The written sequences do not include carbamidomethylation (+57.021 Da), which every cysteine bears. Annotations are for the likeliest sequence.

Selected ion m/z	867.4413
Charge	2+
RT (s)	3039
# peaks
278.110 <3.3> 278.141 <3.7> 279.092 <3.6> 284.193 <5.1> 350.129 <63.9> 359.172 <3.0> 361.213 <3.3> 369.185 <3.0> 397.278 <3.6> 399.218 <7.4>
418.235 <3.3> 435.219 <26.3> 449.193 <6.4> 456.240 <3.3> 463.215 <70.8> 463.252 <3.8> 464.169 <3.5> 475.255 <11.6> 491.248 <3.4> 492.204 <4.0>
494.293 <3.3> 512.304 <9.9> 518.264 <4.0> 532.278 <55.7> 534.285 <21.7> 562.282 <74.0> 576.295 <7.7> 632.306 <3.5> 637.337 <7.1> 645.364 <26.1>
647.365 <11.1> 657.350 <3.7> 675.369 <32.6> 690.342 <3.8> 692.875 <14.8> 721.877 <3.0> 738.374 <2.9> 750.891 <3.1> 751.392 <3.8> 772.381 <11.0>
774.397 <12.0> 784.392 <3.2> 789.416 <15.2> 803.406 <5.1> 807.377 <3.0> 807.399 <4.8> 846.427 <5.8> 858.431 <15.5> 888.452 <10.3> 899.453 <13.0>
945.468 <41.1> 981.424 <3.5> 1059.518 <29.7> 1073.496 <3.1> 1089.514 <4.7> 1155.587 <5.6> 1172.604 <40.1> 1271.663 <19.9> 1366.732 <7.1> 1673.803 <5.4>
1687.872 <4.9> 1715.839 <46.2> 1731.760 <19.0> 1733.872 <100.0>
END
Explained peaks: 361.213 y3 +SVR | 418.235 y4 +G | 475.255 y5 +G | 532.278 y6 +G | 645.364 y7 +I | 774.397 y8 +E | 888.452 y9 +N | 945.468 y10 +G | 1059.518 y11 +N | 1172.604 y12 +L | 1271.663 y13 +V | 692.875 y14^2 +I | 350.129 b3 +AYD | 463.215 b4 +I | 562.282 b5 +V | 675.369 b6 +L | 789.416 b7 +N | 846.427 b8 +G | 1089.514 b10 +NE | 1155.587 y12-NH3 | 1366.732 y14-H2O | 657.350 b6-H2O | 772.381 b7-NH3 | 435.219 a4 | 534.285 a5 | 858.431 prec-H2O^2 | 1733.872 prec | 491.248 internal YDIV
Candidate: AYDIVLNGNEIGGGSVR
Match probability: 0.99
Explained intensity: 76%
Cleavages seen: 12 of 16
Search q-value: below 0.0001
Neutral mass: 1732.868 Da
Residues the ladder does not order: A1-D3, S15-R17

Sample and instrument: The peptides come from proteins digested with trypsin.